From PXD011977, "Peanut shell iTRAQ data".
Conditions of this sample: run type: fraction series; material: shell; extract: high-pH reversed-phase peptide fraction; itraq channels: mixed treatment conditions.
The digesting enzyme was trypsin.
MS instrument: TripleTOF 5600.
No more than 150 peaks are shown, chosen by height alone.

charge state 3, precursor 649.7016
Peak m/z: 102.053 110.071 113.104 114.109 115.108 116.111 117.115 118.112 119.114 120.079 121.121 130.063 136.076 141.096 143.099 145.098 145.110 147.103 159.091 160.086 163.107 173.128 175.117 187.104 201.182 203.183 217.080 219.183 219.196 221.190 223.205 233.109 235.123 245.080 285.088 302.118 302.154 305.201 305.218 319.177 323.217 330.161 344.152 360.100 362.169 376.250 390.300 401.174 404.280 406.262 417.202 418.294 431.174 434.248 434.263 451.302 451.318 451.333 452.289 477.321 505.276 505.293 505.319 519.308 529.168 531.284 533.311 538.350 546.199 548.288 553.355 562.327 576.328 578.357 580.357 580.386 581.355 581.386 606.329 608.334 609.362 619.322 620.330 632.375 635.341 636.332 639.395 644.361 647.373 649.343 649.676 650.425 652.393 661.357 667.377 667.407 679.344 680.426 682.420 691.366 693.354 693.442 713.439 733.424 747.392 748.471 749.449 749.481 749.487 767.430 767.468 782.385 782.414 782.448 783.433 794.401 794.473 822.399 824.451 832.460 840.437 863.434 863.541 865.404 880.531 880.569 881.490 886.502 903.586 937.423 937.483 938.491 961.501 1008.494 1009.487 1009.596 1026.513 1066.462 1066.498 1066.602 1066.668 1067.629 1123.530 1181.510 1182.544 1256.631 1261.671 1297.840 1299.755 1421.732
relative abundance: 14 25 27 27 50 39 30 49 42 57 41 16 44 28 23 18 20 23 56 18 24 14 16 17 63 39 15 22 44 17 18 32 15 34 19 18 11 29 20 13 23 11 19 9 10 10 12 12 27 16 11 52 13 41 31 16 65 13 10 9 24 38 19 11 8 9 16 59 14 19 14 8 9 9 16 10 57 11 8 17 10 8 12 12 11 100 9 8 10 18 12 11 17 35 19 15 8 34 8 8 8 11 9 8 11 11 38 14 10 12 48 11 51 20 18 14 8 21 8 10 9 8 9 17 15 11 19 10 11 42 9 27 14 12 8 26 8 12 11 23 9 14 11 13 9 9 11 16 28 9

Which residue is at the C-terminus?
Lysine, i.e. K.

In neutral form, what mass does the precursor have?
Multiplying (m/z − 1.00728) by 3 gives a neutral mass of 1946.083 Da.

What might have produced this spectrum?
[iTRAQ8plex]-IYVSLEGVDESK[iTRAQ8plex]
Posterior probability: 0.99
Lower-ranked matches: n/a

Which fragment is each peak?
113.104 -> reporter ion | 114.109 -> reporter ion | 115.108 -> reporter ion | 116.111 -> reporter ion | 117.115 -> reporter ion | 118.112 -> reporter ion | 119.114 -> reporter ion | 121.121 -> reporter ion | 136.076 -> immonium Y | 390.300 -> a1 | 418.294 -> b1 | 431.174 -> internal VDES | 451.318 -> y1 | 538.350 -> y2 | 553.355 -> a2 | 581.355 -> b2 | 667.377 -> y3 | 680.426 -> b3 | 749.449 -> b4-H2O | 767.468 -> b4 | 782.414 -> y4 | 880.531 -> b5 | 881.490 -> y5 | 938.491 -> y6 | 1009.596 -> b6 | 1066.602 -> b7

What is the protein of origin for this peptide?
Calcyclin-binding protein (Ahy_B04g070777, A0A444ZJ15), residues 85 to 96; it is shared, with other genes numbering 1.

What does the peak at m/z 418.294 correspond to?
Peak at m/z 418.294, assigned b1: the first residue (I), charge 1+.